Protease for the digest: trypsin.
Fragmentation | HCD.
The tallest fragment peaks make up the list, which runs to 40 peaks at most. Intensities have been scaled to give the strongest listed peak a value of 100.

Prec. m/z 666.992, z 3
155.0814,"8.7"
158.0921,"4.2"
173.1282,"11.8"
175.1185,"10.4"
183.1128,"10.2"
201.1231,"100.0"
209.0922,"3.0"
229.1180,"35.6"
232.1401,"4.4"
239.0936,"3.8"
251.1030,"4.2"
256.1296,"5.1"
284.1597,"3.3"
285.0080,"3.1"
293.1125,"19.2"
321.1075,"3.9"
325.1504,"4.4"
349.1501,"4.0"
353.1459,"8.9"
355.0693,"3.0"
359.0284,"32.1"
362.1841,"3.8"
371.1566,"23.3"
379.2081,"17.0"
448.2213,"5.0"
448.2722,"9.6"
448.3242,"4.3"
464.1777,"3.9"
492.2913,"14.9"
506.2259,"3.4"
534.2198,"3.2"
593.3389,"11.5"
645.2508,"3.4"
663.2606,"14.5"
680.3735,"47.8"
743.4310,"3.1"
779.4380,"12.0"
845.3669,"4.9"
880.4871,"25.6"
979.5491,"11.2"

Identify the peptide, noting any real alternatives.
DLEPGTDYEVTVSTLFGR [0.99]

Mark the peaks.
a2 (201.12) | y6 (680.37) | b2 (229.12) | y8 (880.49) | PGTD internal (371.16) | YE internal (293.11) | y3 (379.21) | y4 (492.29) | PGTDYE internal (663.26) | y7 (779.44) | y5 (593.34) | y9 (979.55) | y1 (175.12) | PG internal (155.08) | PGT internal (256.13) | y2 (232.14) | y1-NH3 (158.09) | y3-NH3 (362.18) | PGTDY internal (534.22)

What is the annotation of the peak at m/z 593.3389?
m/z 593.3389 is y5: the last 5 residues (TLFGR), charge 1+.

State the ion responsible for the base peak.
The ion at m/z 201.1231 is a2, corresponding to the first 2 residues (DL), charge 1+, minus CO.

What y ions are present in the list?
y1, y2, y3, y4, y5, y6, y7, y8 and y9.

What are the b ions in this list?
b2.